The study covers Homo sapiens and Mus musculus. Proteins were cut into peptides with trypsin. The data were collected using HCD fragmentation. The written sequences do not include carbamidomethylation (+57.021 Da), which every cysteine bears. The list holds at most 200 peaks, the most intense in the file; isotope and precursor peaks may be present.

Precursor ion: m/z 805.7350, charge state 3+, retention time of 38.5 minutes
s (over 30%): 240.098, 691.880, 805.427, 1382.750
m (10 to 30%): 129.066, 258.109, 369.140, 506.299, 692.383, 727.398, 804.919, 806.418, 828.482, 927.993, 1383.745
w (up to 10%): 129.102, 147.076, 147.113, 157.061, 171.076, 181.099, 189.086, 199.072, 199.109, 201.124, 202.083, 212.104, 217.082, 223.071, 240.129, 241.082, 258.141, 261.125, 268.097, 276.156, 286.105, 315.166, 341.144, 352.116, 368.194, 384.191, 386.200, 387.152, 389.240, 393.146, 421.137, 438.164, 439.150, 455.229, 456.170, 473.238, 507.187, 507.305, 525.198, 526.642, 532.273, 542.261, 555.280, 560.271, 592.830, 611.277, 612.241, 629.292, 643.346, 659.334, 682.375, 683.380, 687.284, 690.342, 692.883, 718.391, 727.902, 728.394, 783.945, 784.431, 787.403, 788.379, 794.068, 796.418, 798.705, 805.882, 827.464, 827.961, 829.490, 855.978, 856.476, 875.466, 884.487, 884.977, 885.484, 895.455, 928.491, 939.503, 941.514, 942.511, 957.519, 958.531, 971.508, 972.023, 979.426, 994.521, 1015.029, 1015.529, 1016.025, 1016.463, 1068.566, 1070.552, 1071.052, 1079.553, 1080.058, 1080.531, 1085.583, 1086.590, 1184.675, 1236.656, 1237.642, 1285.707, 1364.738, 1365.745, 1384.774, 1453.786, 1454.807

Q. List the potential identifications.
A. EQESSSGGSLAPTVQEPKDVLEK
Chance of being right: 99%

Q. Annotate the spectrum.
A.
- y_1-H2O, 129.10
- y_1, 147.11
- PT-H2O internal, 181.10
- ES-CO internal, 189.09
- ES-H2O internal, 199.07
- PT internal, 199.11
- SL internal, 201.12
- SGG internal, 202.08
- ES internal, 217.08
- b_2-H2O, 240.10
- b_2-NH3, 241.08
- b_2, 258.11
- y_2-H2O, 258.14
- y_2, 276.16
- GGSL internal, 315.17
- b_3-H2O, 369.14
- b_3, 387.15
- y_3, 389.24
- b_4-H2O, 456.17
- PTVQE internal, 555.28
- y_10++, 592.83
- y_11++, 643.35
- PKDVLE internal, 682.38
- PKDVLE internal isotope, 683.38
- y_12++, 691.88
- y_12++ isotope, 692.38
- y_12++ 2nd isotope, 692.88
- y_13-H2O++, 718.39
- y_13++, 727.40
- y_13++ isotope, 727.90
- y_14++, 783.95
- y_15++, 827.46
- y_15++ isotope, 827.96
- y_7, 828.48
- y_7 isotope, 829.49
- y_16++, 855.98
- y_16++ isotope, 856.48
- y_17-H2O++, 875.47
- y_17++, 884.49
- y_18++, 927.99
- y_18++ isotope, 928.49
- y_8-H2O, 939.50
- y_8, 957.52
- y_19++, 971.51
- y_20++, 1015.03
- y_20++ isotope, 1015.53
- y_20++ 2nd isotope, 1016.03
- y_9-NH3, 1068.57
- y_21-H2O++, 1070.55
- y_21-H2O++ isotope, 1071.05
- y_21++, 1079.55
- y_21++ isotope, 1080.06
- y_9, 1085.58
- y_9 isotope, 1086.59
- y_10, 1184.68
- y_11, 1285.71
- y_12-H2O, 1364.74
- y_12-H2O isotope, 1365.75
- y_12, 1382.75
- y_12 isotope, 1383.75
- y_13, 1453.79

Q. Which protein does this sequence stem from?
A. Protein disulfide-isomerase TMX3 (Tmx3, Q8BXZ1, Mus musculus), residues 431 to 453.

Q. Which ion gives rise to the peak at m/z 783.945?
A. Peak m/z 783.945 -> y_14++: the last 14 residues (LAPTVQEPKDVLEK), charge 2+.

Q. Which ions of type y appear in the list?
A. y1, y2, y3, y7, y8, y9, y10, y11, y12, y13, y14, y15, y16, y17, y18, y19, y20 and y21.

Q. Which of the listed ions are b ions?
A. b2 and b3.